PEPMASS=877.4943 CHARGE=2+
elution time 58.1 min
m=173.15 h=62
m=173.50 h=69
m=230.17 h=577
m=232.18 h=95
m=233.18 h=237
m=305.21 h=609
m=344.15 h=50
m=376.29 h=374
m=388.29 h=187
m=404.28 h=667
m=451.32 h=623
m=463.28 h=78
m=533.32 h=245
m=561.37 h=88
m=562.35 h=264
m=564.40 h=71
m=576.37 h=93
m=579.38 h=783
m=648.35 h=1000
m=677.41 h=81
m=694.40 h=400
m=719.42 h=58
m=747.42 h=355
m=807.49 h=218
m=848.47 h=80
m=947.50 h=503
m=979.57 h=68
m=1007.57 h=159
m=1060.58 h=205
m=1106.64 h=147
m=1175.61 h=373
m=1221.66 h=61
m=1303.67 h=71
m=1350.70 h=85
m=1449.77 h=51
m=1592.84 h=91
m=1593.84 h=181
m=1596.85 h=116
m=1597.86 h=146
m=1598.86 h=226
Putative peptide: (tmtpro)-VEDVEALDQK(tmtpro)
Probability: 0.99
Alternatives: none
Modifications: a TMTpro tag on the N-terminus and a TMTpro tag on K10; Elemental formula: C64[13C]14H130N14[15N]4O26; Precursor mass error: -0.8 ppm; Matched intensity: 75%; Backbone bonds with an ion: 8 of 9; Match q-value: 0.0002; Order not shown by the fragments: E5-A6
Peak labels:
m/z 648.35: b3
m/z 579.38: y2
m/z 404.28: b1
m/z 451.32: y1
m/z 305.21: tag ion
m/z 947.50: b6
m/z 694.40: y3
m/z 376.29: a1
m/z 1175.61: b8
m/z 747.42: b4
m/z 562.35: y2-NH3
m/z 533.32: b2
m/z 807.49: y4
m/z 1060.58: b7
m/z 1007.57: y6
m/z 1106.64: y7
m/z 561.37: y2-H2O
m/z 1350.70: y9
m/z 1303.67: b9
m/z 1221.66: y8
m/z 719.42: a4
m/z 344.15: int EDV

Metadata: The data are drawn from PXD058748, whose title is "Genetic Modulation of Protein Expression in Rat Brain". Species sampled: Rattus norvegicus. Sample conditions: material: whole brain. The proteins were cleaved with trypsin. The mass spectrometer used was Orbitrap Fusion, with HCD as the fragmentation method.